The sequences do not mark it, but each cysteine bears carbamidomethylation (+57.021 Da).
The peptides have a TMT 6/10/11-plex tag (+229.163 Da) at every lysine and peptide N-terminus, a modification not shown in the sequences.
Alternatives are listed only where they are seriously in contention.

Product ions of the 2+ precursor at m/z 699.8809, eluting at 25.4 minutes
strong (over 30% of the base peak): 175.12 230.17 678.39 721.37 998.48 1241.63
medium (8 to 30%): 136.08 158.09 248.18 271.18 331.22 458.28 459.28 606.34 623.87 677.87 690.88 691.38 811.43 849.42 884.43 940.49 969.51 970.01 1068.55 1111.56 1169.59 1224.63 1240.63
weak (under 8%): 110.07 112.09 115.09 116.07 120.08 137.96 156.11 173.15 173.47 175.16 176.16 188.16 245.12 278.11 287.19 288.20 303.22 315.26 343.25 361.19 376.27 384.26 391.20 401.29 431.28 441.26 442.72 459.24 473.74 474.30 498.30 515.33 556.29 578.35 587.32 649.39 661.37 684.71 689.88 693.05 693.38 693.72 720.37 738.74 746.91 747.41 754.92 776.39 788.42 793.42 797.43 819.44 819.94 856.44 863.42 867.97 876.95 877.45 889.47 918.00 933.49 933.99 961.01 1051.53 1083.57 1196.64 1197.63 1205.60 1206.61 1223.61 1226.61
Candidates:
1) TQFDYNLLR (0.99)
Modified residues: only the fixed ones
Precursor mass error: -2.4 ppm
Matched intensity: 58%
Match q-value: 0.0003
Protein match: Uncharacterized protein (CTHT_0071030, G0SFJ2)
Protein's organism: Chaetomium thermophilum
Observed mass: 1397.747 Da
Fragment assignments: imm(R-NH3) 112.09, imm(F) 120.08, imm(Y) 136.08, y1-NH3 158.09, y1 175.12, whole tag 230.17, y2-NH3 271.18, int. YN 278.11, y2 288.20, a1 303.22, b1 331.22, y3-NH3 384.26, int. YNL 391.20, y3 401.29, a2 431.28, b2-H2O 441.26, b2 459.28, y4-NH3 498.30, y4 515.33, a3 578.35, b3 606.34, y5-NH3 661.37, y5 678.39, p-H2O++ 690.88, p-H2O++ iso1 691.38, b4 721.37, y6-NH3 776.39, y6 793.42, a5 856.44, b5 884.43, y7 940.49, b6 998.48, y8-NH3 1051.53, y8 1068.55, a7 1083.57, b7 1111.56
Likely co-fragmented peptide: IDEFDKTANELVSR [z=3] - b2 458.28, y4 474.30, b3 587.32, y7 788.42, b5 849.42, y8 889.47

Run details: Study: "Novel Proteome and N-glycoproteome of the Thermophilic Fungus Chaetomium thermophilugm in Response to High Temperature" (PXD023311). Sample: Thermochaetoides thermophila. Sample conditions: strain: CGMCC 3.17990; material: mycelium; medium: CCM medium; time: 3 days growth; temperature: 30, 50 and 55 °C mixed in one TMT set; fraction: 13. Protein cleavage by trypsin. Acquired on Q Exactive Plus with HCD.